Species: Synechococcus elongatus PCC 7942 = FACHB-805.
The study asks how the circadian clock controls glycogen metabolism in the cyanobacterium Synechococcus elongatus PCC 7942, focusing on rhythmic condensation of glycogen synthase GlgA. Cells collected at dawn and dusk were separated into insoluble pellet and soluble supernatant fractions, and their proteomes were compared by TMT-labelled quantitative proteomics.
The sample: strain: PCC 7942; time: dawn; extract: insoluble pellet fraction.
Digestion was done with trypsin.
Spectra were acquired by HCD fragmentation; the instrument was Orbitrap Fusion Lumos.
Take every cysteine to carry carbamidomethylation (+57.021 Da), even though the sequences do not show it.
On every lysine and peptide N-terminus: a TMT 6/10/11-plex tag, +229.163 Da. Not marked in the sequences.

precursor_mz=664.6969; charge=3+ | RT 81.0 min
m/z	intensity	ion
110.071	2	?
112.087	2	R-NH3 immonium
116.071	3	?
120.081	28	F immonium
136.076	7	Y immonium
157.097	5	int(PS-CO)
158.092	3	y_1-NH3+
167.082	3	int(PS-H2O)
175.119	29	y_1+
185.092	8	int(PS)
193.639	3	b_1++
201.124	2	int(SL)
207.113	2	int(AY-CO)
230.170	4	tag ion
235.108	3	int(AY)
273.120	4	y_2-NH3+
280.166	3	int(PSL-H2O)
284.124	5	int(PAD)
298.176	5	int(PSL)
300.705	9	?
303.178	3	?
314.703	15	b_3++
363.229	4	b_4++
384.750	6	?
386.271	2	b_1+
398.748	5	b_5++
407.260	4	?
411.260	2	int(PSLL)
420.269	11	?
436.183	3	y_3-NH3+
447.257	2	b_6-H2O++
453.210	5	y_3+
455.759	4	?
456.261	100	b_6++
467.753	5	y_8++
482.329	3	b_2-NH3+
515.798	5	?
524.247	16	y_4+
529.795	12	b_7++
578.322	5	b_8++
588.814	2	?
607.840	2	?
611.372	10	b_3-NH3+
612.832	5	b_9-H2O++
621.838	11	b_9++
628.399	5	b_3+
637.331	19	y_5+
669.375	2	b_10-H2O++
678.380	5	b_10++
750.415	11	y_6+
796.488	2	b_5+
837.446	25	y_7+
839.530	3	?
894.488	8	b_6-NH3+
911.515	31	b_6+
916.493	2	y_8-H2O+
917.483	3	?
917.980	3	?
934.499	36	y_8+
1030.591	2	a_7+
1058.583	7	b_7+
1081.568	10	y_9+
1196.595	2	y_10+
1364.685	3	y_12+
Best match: RLEPADFPSLLAYDR (0.99)
Formula: C88[13C]4H143N22[15N]O26 | Precursor error: +0.5 ppm | Bonds covered: 12 of 14 | From protein: N-acetyltransferase domain-containing protein (Synpcc7942_2115, Q31LC4) | Protein positions: 145-159 | Precursor neutral mass: 1991.069 Da